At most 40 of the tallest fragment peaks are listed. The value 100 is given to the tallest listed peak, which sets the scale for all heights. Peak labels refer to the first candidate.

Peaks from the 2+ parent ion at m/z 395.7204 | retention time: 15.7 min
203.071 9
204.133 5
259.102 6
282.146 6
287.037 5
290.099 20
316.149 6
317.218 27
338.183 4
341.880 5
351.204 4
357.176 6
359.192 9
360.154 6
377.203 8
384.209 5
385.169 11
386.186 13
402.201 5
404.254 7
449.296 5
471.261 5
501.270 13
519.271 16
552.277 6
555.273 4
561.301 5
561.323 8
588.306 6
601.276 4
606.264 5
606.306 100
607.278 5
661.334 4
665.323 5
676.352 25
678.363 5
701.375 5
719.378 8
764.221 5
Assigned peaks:
y2 +GK 204.13
y3 +L 317.22
y4 +S 404.25
y5 +D 519.27
y6 +S 606.31
y7 +L 719.38
y5-H2O 501.27
y6-H2O 588.31
y7-H2O 701.38
int SDS 290.10
int LSD 316.15
Ranking: {"ALSDSLGK": "confident, 99%"}
Modified residues: none | Elemental formula: C33H59N9O13 | Calculated monoisotopic mass: 789.4232 Da | Precursor error: +3.8 ppm | Backbone bonds with an ion: 6 of 7 | Protein's organism: Brucella abortus | Residues the ladder does not order: G7-K8

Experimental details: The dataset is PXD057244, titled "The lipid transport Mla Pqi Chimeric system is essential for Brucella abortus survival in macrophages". The material is from Brucella abortus. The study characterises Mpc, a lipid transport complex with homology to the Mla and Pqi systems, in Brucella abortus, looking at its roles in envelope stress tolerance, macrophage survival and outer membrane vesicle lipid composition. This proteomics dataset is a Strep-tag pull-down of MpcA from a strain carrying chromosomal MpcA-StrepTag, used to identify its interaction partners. Conditions of this sample: material: cell lysate; extract: Strep-tag affinity pull-down of MpcA (MagStrep XT beads). Proteolytic enzyme: trypsin. The experiment used timsTOF Pro as its mass spectrometer.